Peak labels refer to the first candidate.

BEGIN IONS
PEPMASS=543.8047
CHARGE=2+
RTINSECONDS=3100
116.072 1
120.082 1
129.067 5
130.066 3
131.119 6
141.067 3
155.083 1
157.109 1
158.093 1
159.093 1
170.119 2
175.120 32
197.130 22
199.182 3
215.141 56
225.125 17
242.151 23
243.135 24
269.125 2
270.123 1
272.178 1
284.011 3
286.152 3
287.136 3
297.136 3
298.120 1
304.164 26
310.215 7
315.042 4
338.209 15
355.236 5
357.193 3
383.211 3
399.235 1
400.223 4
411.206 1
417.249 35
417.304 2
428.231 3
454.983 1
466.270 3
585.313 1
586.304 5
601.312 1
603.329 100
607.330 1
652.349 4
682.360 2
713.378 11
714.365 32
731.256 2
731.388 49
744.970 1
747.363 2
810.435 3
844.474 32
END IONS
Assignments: 175.12 (y1); 304.16 (y2); 417.25 (y3); 603.33 (y4); 731.39 (y5); 844.47 (y6); 243.14 (b2); 157.11 (y1-H2O); 158.09 (y1-NH3); 286.15 (y2-H2O); 287.14 (y2-NH3); 399.24 (y3-H2O); 400.22 (y3-NH3); 585.31 (y4-H2O); 586.30 (y4-NH3); 713.38 (y5-H2O); 714.37 (y5-NH3); 357.19 (y5-H2O(2+)); 225.13 (b2-H2O); 338.21 (b3-H2O); 466.27 (b4-H2O); 652.35 (b5-H2O); 215.14 (a2); 242.15 (int(LQ)); 355.24 (int(LLQ)); 428.23 (int(LQW)); 159.09 (imm W)
Best match: ELLQWLER (almost certain)
Molecular formula: C50H79N13O14
Theoretical neutral mass: 1085.5869 Da
Error: +7.3 ppm
Intensity explained: 85%
Backbone bonds with an ion: 6 of 7
From protein: Insulin-like 3 (INSL3, P51460)
Stretches of unproven order: E1-L2

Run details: Sample organism: Homo sapiens. Cleaved with trypsin. Spectra were acquired by HCD fragmentation.